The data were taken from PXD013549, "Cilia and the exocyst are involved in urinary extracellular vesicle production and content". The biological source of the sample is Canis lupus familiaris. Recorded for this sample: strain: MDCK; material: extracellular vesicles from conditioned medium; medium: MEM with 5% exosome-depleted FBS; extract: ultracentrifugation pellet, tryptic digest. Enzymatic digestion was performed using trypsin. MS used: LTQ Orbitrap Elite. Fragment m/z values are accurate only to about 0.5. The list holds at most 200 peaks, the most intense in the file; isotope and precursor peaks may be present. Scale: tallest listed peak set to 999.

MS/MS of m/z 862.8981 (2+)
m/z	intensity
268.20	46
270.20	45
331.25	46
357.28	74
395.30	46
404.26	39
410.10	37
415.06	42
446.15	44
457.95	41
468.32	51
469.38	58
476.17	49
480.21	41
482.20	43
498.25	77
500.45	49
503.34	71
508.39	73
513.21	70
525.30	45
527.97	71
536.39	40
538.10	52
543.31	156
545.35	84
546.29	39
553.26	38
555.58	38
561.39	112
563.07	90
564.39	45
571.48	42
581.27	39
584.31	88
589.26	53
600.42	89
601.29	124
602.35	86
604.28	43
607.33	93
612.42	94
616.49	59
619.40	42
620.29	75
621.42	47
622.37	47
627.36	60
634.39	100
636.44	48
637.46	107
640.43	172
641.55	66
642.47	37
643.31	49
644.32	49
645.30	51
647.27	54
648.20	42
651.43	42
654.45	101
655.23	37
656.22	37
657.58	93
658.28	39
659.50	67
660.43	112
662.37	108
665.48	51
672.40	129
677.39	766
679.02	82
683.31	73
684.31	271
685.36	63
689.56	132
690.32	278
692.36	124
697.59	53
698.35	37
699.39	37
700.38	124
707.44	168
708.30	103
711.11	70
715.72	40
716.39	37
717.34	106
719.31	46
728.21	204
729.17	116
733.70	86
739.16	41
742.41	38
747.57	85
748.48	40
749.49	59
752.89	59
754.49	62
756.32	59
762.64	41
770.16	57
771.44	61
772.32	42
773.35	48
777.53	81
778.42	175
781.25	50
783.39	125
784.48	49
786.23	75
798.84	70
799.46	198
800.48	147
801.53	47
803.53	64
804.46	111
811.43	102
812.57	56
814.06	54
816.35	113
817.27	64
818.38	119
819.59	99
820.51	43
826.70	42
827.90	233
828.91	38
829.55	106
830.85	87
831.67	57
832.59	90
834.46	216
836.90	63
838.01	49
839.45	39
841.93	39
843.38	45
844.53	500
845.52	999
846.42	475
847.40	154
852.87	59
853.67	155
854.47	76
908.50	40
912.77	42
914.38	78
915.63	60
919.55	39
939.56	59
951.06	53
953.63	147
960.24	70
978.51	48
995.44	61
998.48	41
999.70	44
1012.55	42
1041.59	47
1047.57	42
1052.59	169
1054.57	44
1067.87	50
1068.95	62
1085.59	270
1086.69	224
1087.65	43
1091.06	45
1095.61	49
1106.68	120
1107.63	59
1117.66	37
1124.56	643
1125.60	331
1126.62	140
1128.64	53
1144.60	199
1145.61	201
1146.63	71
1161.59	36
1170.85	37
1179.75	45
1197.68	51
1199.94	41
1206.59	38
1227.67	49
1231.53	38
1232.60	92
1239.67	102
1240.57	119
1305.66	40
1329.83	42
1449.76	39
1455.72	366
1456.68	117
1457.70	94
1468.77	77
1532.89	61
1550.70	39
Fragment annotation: 270.20 b2, 357.28 b3, 468.32 b4-18, 498.25 y3, 563.07 y9(2+), 601.29 b5, 627.36 y4, 684.31 y5, 685.36 y5 M+1, 799.46 y6, 811.43 b7, 812.57 b7 M+1, 908.50 b8-18, 914.38 y7, 1041.59 b9, 1124.56 y9, 1125.60 y9 M+1, 1227.67 b11, 1239.67 y10, 1455.72 y12, 1456.68 y12 M+1, 1550.70 b13
Peptide: [Carbamidomethyl]-LVSEDPIDDGEWHR
Est. probability: 85%
Modifications: carbamidomethylation on the N-terminus
Elemental formula: C74H109N21O27
Monoisotopic mass: 1723.7802 Da
Precursor mass error: +0.9 ppm
Intensity explained: 16%
Measured neutral mass: 1723.782 Da
Order taken from the database: L1-V2, P6-I7, W12-H13